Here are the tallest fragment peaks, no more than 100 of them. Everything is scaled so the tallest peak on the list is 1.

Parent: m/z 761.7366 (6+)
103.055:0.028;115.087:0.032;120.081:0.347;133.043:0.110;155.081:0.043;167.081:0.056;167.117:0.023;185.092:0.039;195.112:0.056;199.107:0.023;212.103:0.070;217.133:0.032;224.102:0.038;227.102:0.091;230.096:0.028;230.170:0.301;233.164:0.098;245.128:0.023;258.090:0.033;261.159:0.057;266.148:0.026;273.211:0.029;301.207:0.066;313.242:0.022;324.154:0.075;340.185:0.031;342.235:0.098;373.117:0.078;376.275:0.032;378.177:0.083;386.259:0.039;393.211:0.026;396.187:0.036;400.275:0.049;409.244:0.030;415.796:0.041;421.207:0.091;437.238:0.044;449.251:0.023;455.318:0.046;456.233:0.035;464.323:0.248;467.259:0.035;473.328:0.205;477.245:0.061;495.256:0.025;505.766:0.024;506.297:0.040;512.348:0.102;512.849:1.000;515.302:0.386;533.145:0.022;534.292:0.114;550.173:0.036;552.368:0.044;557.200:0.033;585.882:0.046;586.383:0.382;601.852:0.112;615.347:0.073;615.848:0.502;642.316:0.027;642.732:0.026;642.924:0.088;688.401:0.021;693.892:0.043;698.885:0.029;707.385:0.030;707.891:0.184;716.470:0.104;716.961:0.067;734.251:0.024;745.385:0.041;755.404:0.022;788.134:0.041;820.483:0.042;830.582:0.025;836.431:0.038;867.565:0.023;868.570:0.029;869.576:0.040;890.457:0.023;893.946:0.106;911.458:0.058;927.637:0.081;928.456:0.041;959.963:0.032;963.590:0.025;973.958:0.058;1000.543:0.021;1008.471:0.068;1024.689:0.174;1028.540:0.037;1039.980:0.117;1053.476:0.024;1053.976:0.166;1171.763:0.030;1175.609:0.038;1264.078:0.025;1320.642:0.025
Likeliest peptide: (tmt)-AVDPTC(cam)K(tmt)PSPC(cam)DC(cam)C(cam)PPPELPGGPSVFIFPPK(tmt)PK(tmt)
Confidence: 0.99
PTMs: a TMT 6/10/11-plex tag on the N-terminus, carbamidomethylation on C6, a TMT 6/10/11-plex tag on K7, carbamidomethylation on C11, carbamidomethylation on C13, carbamidomethylation on C14, a TMT 6/10/11-plex tag on K31 and a TMT 6/10/11-plex tag on K33
Error: -0.9 ppm
Bonds covered: 19 of 32
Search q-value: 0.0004
Protein: Ig-like domain-containing protein (A0A3Q1M3L6)
Residues the ladder does not order: P4-K7, P8-S9, P10-C11, P16-E18, P20-F26
Labelled peaks:
120.081  imm F
133.043  imm C(cam)
155.081  int. PG
167.081  int. PS-H2O
167.117  int. PP-CO
185.092  int. PS
195.112  int. PP
199.107  int. PT
212.103  int. PGG
217.133  int. FP-CO
227.102  int. PE
230.096  int. PC(cam)-CO
230.170  tag ion
233.164  int. FI-CO
245.128  int. FP
258.090  int. PC(cam)
261.159  int. FI
273.211  a_1
301.207  b_1
324.154  int. PPE
340.185  int. PEL
342.235  y_5+++
373.117  int. PC(cam)D
376.275  y_1
396.187  int. PGGPS
400.275  b_2
415.796  y_3++
421.207  int. PPPE
437.238  int. PPEL
455.318  y_2-H2O
464.323  y_4++
473.328  y_2
495.256  int. PGGPSV
512.849  y_5++
515.302  b_3
533.145  int. PC(cam)DC(cam)
534.292  int. PPPEL
552.368  int. PPK(tmt)
557.200  int. PSPC(cam)D
586.383  y_6++
615.347  int. C(cam)K(tmt)P
615.848  b_7++
642.924  y_7++
698.885  b_9-H2O++
707.891  b_9++
788.134  y_18+++
820.483  y_19+++
830.582  y_3
836.431  b_11++
893.946  b_12++
927.637  y_4
963.590  y_14++
973.958  b_13++
1024.689  y_5
1053.976  b_14++
1171.763  y_6
1264.078  b_18++

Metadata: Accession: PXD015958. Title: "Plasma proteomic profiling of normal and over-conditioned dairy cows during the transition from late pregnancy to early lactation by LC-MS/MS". The sample was prepared from Bos taurus. Sample conditions: strain: Holstein; material: blood plasma. The digestion used trypsin. The measurements were made on Q Exactive Plus.